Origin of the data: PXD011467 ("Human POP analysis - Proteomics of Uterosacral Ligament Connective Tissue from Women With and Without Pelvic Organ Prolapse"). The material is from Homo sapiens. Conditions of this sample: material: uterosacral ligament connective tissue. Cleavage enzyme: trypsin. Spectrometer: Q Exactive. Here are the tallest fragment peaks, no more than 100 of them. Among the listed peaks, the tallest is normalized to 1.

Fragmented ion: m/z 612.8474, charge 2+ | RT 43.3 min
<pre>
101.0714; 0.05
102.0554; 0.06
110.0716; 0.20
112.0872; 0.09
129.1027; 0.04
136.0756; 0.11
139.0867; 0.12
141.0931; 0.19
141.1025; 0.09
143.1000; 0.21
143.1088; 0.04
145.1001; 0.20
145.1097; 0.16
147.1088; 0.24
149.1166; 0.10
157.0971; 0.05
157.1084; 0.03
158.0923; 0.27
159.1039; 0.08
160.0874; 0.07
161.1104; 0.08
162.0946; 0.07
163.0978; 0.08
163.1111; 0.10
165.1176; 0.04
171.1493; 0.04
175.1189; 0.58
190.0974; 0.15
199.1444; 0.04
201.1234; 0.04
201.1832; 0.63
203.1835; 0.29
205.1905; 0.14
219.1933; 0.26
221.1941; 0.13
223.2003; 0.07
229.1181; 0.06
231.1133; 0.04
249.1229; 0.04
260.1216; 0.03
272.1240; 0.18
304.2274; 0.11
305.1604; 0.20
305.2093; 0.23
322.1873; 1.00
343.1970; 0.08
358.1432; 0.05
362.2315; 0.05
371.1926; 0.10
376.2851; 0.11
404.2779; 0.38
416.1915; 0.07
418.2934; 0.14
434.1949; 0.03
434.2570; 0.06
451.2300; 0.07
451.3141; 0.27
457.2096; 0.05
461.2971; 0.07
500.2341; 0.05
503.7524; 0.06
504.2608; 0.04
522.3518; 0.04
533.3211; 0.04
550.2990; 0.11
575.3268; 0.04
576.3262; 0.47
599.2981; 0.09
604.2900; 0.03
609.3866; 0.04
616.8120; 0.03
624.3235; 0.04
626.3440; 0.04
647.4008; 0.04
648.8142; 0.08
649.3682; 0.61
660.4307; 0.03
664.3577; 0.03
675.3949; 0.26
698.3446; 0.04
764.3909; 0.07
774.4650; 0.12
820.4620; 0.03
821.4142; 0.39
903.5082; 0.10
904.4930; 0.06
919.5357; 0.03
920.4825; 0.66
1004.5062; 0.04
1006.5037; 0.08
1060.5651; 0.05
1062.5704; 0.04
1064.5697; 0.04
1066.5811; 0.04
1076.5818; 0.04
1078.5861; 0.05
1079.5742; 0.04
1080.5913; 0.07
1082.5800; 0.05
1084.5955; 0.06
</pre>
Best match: [iTRAQ8plex]-VGDVVEFR
Certainty: high, 99%
Chemical formula: C48[13C]7H89N14[15N]O16
Calculated monoisotopic mass: 1223.6817 Da
Share of listed intensity explained: 41%
Bonds covered: 7 of 7
Protein: NADH-cytochrome b5 reductase 1 (CYB5R1, Q9UHQ9)
Protein's organism: Homo sapiens
Marked peaks:
imm. E	102.0554
imm. R-NH3	112.0872
y1-H2O	157.1084
y1-NH3	158.0923
y1	175.1189
internal GDV	272.1240
y2-NH3	305.1604
y2	322.1873
internal GDVV	371.1926
a1	376.2851
b1	404.2779
y3	451.2300
b2	461.2971
y4	550.2990
b3	576.3262
a4	647.4008
y5	649.3682
b4	675.3949
y6	764.3909
b5	774.4650
y7	821.4142
b6	903.5082